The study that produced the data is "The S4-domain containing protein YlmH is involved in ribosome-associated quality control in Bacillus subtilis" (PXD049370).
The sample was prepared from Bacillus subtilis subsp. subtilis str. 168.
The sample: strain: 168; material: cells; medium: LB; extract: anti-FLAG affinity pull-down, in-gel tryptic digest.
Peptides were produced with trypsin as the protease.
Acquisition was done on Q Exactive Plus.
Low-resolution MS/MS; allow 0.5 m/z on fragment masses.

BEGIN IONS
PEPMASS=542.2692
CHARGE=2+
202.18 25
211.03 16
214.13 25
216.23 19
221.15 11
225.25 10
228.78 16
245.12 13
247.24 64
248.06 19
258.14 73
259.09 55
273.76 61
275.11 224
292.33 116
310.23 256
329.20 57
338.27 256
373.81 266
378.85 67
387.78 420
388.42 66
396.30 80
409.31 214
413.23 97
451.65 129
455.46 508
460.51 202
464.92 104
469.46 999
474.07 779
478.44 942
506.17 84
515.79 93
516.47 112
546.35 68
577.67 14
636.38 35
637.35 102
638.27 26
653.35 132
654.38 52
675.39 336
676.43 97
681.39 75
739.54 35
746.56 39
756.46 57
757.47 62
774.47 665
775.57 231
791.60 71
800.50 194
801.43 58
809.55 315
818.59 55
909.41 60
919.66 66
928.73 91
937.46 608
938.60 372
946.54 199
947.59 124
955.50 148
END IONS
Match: HHRDEVYK
ID confidence: 0.99
Formula: C47H70N16O14
Mass error: -1.7 ppm
Matched intensity: 65%
Source protein: Uncharacterized protein YurQ (yurQ, O32158)
Neutral mass: 1082.524 Da
Assignments: b7 2+ at 469.46 | y7 2+ at 474.07 | b6 at 774.47 | b7 at 937.46 | b6 2+ at 387.78 | b7 isotope at 938.60 | b5 at 675.39 | y6 at 809.55 | y2 at 310.23 | b5 2+ at 338.27 | b6 isotope at 775.57 | b2 at 275.11 | y3 at 409.31 | y7 at 946.54 | y5 at 653.35 | y7 isotope at 947.59 | y7-H2O 2+ at 464.92 | b5 isotope at 676.43 | b3-H2O at 413.23 | y6-H2O 2+ at 396.30 | b2-NH3 at 258.14 | y6-H2O at 791.60 | b4 at 546.35 | a2 at 247.24 | b6-NH3 at 757.47 | a7 at 909.41 | b6-H2O at 756.46 | y5 isotope at 654.38 | y5-NH3 at 636.38